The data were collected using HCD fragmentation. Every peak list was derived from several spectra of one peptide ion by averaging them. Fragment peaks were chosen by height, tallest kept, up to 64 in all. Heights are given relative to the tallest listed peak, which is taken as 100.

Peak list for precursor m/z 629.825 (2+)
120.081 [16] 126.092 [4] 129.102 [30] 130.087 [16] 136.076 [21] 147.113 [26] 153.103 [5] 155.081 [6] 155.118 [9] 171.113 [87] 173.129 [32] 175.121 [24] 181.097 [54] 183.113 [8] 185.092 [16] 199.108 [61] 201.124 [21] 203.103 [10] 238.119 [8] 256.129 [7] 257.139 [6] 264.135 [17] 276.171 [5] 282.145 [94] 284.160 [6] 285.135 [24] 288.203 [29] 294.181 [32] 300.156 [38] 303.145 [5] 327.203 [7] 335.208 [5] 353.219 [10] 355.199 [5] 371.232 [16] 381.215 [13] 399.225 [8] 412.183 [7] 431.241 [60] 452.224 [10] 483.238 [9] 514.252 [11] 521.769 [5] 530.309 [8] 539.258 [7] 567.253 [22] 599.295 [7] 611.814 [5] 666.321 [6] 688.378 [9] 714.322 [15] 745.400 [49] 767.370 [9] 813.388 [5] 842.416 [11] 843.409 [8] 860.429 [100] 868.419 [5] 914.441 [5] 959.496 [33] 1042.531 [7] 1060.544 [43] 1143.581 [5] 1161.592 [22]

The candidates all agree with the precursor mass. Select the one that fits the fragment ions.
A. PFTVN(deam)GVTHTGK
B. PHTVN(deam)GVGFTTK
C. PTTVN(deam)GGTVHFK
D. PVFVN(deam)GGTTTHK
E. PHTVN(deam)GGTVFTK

C (PTTVN(deam)GGTVHFK). The counts of b and y ions that match are 2 for A, 3 for B, 15 for C, 2 for D and 3 for E.

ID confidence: 99%
Explained peaks: {"120.08": "immonium F", "129.10": "y1-H2O", "130.09": "y1-NH3", "147.11": "y1", "171.11": "a2", "173.13": "internal TV-CO", "181.10": "b2-H2O", "183.11": "internal TV-H2O", "185.09": "internal TT-H2O", "199.11": "b2", "201.12": "internal TV", "203.10": "internal TT", "257.14": "internal HF-CO", "276.17": "y2-H2O", "282.15": "b3-H2O", "285.14": "internal HF", "294.18": "y2", "300.16": "b3", "371.23": "a4", "381.22": "b4-H2O", "399.23": "b4", "431.24": "y3", "483.24": "b10++", "514.25": "b5", "521.77": "y10-H2O++", "530.31": "y4", "688.38": "y6", "745.40": "y7", "842.42": "y8-H2O", "843.41": "y8-NH3", "860.43": "y8", "959.50": "y9", "1042.53": "y10-H2O", "1060.54": "y10", "1143.58": "y11-H2O", "1161.59": "y11"}